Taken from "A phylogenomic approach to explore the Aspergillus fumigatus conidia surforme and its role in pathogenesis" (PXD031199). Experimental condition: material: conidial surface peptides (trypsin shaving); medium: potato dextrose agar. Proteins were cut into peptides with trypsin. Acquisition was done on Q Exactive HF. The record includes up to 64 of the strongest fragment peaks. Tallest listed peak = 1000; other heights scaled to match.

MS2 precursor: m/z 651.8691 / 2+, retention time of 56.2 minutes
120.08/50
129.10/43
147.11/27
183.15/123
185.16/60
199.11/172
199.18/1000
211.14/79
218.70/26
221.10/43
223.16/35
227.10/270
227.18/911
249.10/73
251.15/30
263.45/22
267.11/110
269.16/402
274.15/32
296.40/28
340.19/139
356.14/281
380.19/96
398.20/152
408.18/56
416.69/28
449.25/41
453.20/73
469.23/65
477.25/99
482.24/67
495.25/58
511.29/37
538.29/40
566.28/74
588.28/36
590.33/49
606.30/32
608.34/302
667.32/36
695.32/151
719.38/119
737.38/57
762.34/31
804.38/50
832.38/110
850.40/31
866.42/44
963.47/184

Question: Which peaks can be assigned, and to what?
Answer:
269.16,y2
398.20,y3
511.29,y4
608.34,y5
737.38,y6
866.42,y7
963.47,y8
482.24,y8 2+
227.18,b2
251.15,y2-H2O
380.19,y3-H2O
590.33,y5-H2O
719.38,y6-H2O
199.18,a2
183.15,internal LP-CO
199.11,internal PE-CO
211.14,internal LP
227.10,internal PE
249.10,internal EH-H2O
267.11,internal EH
340.19,internal LPE
356.14,internal PEE
453.20,internal PEEP
469.23,internal LPEE
477.25,internal PIEH
566.28,internal PEEPI
695.32,internal PEEPIE

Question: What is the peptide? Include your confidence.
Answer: ILLPEEPIEHI, near certain

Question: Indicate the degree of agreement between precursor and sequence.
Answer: We calculate m/z 651.8688, so the error is +0.4 ppm.